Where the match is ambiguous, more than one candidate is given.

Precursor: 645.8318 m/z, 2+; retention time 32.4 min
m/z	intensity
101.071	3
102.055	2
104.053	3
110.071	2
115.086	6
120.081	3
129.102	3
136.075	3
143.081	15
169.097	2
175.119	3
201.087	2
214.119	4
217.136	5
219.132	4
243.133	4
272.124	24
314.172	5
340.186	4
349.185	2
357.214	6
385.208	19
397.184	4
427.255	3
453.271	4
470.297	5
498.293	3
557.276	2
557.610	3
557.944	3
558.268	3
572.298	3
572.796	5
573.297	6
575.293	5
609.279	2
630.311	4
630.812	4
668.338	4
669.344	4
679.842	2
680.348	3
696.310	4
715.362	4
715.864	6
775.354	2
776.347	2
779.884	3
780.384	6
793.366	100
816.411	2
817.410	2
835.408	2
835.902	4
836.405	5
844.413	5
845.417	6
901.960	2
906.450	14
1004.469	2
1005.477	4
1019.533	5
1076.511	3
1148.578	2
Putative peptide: AAELLPSFSRPC
Probability: 99%
Could also be: none found
Modifications: none; Elemental formula: C57H91N15O17S; Calculated monoisotopic mass: 1289.6438 Da; Error: +4.1 ppm; Cleavages seen: 6 of 11; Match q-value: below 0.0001; Protein's organism: Akkermansia muciniphila; Residues the ladder does not order: F8-C12
Fragment annotation: y7 (793.37) | b3 (272.12) | b4 (385.21) | b2 (143.08) | y8 (906.45) | a2 (115.09) | a4 (357.21) | y9 (1019.53) | int(PSFSR) (575.29) | int(AEL) (314.17) | a5 (470.30) | int(ELLP) (453.27) | int(EL) (243.13) | y7^2+ (397.18) | y6 (696.31) | b5 (498.29) | imm(F) (120.08) | int(AELL) (427.26) | y7-H2O (775.35) | imm(E) (102.06) | int(AE) (201.09) | y5 (609.28) | y10 (1148.58)

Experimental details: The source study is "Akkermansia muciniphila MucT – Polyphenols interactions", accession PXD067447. Species of origin: Akkermansia muciniphila ATCC BAA-835. Experimental condition: strain: MucT (ATCC BAA-835); material: cells; medium: basal medium; treatment: vehicle control; time: 21 h. Digestion protease: trypsin. Instrument and fragmentation method: Orbitrap Exploris 480, HCD.